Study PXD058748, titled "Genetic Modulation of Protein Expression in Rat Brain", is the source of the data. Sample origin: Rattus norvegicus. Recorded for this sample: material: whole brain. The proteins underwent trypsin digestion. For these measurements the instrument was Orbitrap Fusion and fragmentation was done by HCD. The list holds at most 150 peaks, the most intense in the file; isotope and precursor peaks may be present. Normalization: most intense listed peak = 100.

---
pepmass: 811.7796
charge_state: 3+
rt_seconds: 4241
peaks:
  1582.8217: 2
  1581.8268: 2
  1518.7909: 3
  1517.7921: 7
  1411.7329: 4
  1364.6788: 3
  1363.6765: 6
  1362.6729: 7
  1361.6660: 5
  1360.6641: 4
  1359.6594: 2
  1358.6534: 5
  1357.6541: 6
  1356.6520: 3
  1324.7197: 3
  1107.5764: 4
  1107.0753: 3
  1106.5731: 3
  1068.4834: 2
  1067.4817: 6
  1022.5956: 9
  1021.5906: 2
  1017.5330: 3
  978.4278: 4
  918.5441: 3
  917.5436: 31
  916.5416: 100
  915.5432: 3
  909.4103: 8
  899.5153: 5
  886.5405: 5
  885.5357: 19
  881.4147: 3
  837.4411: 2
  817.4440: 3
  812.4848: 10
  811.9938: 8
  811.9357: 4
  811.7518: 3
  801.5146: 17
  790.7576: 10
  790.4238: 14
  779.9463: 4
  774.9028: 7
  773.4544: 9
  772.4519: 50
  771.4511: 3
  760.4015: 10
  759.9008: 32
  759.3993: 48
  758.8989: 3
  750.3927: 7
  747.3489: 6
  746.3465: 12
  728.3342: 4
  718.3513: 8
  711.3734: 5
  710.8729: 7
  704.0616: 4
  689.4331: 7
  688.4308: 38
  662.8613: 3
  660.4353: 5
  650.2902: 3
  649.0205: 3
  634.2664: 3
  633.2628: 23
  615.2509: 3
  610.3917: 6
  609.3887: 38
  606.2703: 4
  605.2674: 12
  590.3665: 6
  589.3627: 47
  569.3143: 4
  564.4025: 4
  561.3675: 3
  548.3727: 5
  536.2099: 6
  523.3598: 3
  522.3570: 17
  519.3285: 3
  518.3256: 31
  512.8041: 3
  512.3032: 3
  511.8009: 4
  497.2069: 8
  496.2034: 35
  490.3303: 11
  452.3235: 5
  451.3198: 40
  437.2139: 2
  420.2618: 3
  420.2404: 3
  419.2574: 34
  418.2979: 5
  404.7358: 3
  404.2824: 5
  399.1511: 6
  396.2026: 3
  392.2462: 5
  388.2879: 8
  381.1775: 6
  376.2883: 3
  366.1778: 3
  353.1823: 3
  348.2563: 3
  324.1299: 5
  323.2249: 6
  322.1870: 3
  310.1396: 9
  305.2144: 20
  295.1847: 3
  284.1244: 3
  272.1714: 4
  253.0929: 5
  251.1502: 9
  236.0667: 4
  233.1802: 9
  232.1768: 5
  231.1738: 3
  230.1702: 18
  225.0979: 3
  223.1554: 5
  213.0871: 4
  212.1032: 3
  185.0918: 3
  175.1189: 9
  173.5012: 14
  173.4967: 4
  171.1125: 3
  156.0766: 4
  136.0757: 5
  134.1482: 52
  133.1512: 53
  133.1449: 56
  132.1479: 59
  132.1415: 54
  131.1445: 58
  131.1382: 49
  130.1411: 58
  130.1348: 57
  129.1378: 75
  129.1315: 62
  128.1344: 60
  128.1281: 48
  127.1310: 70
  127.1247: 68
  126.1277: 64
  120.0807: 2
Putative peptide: [+304.2071]-NVAVLDPPDADHLYSAK[+304.2071]
Chance of being right: 0.99
PTMs: a TMTpro tag on the N-terminus and a TMTpro tag on K17
Monoisotopic mass: 2432.3197 Da
Share of listed intensity explained: 84%
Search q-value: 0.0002
Order taken from the database: P8-A10
What each peak is: 126.1277 (reporter), 127.1247 (reporter), 127.1310 (reporter), 128.1281 (reporter), 128.1344 (reporter), 129.1315 (reporter), 129.1378 (reporter), 130.1348 (reporter), 130.1411 (reporter), 131.1382 (reporter), 131.1445 (reporter), 132.1415 (reporter), 132.1479 (reporter), 133.1449 (reporter), 133.1512 (reporter), 134.1482 (reporter), 136.0757 (immonium Y), 171.1125 (internal VA), 185.0918 (internal DP-CO), 213.0871 (internal DP), 223.1554 (internal HL-CO), 225.0979 (internal DH-CO), 251.1502 (internal HL), 253.0929 (internal DH), 284.1244 (internal PDA), 305.2144 (whole tag), 310.1396 (internal DPP), 324.1299 (internal ADH), 366.1778 (internal DHL), 381.1775 (internal PPDA), 399.1511 (internal PDAD), 419.2574 (b1), 420.2618 (b1 isotope), 437.2139 (internal ADHL), 451.3198 (y1), 452.3235 (y1 isotope), 490.3303 (a2), 496.2034 (internal PPDAD), 497.2069 (internal PPDAD isotope), 511.8009 (y6^2+), 512.3032 (y6^2+ isotope), 512.8041 (y6^2+ 2nd isotope), 518.3256 (b2), 519.3285 (b2 isotope), 522.3570 (y2), 523.3598 (y2 isotope), 536.2099 (internal PDADH), 561.3675 (a3), 569.3143 (y7^2+), 589.3627 (b3), 590.3665 (b3 isotope), 609.3887 (y3), 610.3917 (y3 isotope), 633.2628 (internal PPDADH), 634.2664 (internal PPDADH isotope), 660.4353 (a4), 688.4308 (b4), 689.4331 (b4 isotope), 710.8729 (y10^2+), 711.3734 (y10^2+ isotope), 750.3927 (y11-H2O^2+), 759.3993 (y11^2+), 759.9008 (y11^2+ isotope), 760.4015 (y11^2+ 2nd isotope), 772.4519 (y4), 773.4544 (y4 isotope), 774.9028 (b12^2+), 801.5146 (b5), 885.5357 (y5), 886.5405 (y5 isotope), 899.5153 (b6-NH3), 916.5416 (b6), 917.5436 (b6 isotope), 918.5441 (b6 2nd isotope), 1022.5956 (y6), 1411.7329 (b11), 1517.7921 (y11), 1518.7909 (y11 isotope)